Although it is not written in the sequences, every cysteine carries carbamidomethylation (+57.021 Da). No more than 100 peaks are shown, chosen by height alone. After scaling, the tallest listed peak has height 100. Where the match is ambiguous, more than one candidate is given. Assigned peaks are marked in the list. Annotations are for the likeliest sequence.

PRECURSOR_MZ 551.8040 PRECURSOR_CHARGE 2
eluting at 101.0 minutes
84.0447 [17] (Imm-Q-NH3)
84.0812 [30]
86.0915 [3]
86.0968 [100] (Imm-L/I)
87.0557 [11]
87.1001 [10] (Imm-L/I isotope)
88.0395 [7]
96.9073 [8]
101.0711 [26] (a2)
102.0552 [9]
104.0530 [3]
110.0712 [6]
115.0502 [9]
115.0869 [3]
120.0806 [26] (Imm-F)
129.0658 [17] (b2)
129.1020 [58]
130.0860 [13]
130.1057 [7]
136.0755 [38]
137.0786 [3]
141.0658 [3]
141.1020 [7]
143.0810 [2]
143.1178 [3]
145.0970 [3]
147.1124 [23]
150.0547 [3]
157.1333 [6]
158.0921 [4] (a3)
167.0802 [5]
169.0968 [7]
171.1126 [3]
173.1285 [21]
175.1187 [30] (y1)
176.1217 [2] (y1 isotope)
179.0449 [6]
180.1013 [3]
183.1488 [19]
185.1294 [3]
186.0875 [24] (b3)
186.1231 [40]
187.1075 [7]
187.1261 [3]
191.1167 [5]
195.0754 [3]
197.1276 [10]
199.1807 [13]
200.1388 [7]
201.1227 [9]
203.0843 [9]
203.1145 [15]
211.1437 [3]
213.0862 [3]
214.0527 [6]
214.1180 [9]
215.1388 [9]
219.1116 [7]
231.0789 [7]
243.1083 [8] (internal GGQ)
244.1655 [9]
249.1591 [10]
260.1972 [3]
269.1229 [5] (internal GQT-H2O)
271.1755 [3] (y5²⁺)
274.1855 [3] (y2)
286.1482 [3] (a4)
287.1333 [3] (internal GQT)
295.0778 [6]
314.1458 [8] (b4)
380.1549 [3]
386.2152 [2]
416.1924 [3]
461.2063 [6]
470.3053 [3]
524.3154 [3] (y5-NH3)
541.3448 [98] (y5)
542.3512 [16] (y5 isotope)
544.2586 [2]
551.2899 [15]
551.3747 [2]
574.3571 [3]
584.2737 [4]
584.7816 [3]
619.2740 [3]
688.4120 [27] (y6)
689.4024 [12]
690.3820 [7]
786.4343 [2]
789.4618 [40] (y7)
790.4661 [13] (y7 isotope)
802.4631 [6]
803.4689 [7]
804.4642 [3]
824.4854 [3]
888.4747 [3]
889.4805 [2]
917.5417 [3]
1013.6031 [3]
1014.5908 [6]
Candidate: AGGQTFPGLVR
Assignment confidence: high
Mods: none
Theoretical neutral mass: 1101.5931 Da
Mass error: +0.3 ppm
Explained intensity: 44%

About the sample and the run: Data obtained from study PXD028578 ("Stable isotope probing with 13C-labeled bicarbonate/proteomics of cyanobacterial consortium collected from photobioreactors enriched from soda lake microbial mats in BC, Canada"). The sample: organism: cyanobacterial consortium (Candidatus Phormidium alkaliphilum with heterotrophic bacteria); material: cell pellet; treatment: 13C-bicarbonate (2% 13C); setting: stirred photobioreactor, 16:8 h light:dark. Digestion of the proteins employed trypsin. Data were collected with HCD fragmentation on Q Exactive.